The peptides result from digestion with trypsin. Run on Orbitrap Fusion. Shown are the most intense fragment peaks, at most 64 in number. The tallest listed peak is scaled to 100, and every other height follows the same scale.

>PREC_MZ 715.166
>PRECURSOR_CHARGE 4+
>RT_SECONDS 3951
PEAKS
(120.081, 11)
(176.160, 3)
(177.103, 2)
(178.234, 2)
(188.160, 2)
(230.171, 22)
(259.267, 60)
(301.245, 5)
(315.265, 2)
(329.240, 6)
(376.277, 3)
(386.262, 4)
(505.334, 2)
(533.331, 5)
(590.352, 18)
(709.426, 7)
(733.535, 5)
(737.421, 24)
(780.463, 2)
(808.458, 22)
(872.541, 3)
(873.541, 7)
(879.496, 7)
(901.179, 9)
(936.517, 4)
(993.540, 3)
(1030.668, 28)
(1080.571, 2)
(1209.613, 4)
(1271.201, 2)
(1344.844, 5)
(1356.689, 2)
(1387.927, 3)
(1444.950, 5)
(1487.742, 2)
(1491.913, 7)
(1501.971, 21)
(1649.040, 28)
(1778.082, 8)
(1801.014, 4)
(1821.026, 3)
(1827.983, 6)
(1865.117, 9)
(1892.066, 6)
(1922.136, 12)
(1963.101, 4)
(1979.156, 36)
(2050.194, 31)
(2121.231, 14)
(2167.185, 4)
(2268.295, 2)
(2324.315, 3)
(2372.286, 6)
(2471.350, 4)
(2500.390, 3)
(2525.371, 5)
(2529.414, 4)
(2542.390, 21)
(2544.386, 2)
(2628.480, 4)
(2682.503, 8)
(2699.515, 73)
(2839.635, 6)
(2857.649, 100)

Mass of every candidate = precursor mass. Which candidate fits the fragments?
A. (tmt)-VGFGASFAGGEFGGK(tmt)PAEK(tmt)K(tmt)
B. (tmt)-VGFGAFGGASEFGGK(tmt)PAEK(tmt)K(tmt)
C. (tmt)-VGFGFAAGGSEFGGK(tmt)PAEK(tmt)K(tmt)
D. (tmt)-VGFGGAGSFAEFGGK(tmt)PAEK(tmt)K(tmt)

C fits best. A count of matched b and y ions gives 18 for A, 22 for B, 28 for C and 18 for D.

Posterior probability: 99%
Interpreted peaks: 120.081 [immonium F], 230.171 [cleaved tag], 301.245 [a1], 329.240 [b1], 376.277 [y1], 386.262 [b2], 505.334 [a3], 533.331 [b3], 590.352 [b4], 709.426 [a5], 733.535 [y2], 737.421 [b5], 780.463 [a6], 808.458 [b6], 879.496 [b7], 936.517 [b8], 993.540 [b9], 1030.668 [y5], 1080.571 [b10], 1209.613 [b11], 1356.689 [b12], 1387.927 [y6], 1444.950 [y7], 1501.971 [y8], 1649.040 [y9], 1778.082 [y10], 1827.983 [b15], 1865.117 [y11], 1922.136 [y12], 1979.156 [y13], 2050.194 [y14], 2121.231 [y15], 2268.295 [y16], 2529.414 [y19], 2857.649 [precursor]